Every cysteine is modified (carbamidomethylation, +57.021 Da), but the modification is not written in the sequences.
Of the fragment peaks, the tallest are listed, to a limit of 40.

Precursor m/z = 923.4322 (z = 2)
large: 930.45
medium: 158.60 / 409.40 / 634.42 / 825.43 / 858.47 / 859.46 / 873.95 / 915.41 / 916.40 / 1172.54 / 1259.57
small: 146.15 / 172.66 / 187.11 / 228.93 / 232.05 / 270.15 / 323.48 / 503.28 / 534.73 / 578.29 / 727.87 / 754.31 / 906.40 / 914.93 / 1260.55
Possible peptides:
1. SVTNGQSNQPSNEGDAIK 90%
Elemental formula: C73H120N24O32
Share of listed intensity explained: 48%
Backbone bonds with an ion: 5 of 17
Protein match: Kinesin-like protein KIF15 (KIF15, Q9NS87)
Neutral mass: 1844.850 Da
Fragment ions: y9 = 930.45 | y12 = 1259.57 | b9 = 916.40 | y11 = 1172.54 | p-NH3(2+) = 914.93 | y5 = 503.28 | b2 = 187.11 | b3-H2O = 270.15

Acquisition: This sample is of Homo sapiens origin. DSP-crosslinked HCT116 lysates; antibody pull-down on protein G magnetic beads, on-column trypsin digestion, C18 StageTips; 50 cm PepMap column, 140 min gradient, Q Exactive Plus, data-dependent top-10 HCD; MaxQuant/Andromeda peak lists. The digest was prepared with trypsin. Note that the instrument was Q Exactive Plus. Fragments with a clear isotope pattern were recalculated as singly charged ions.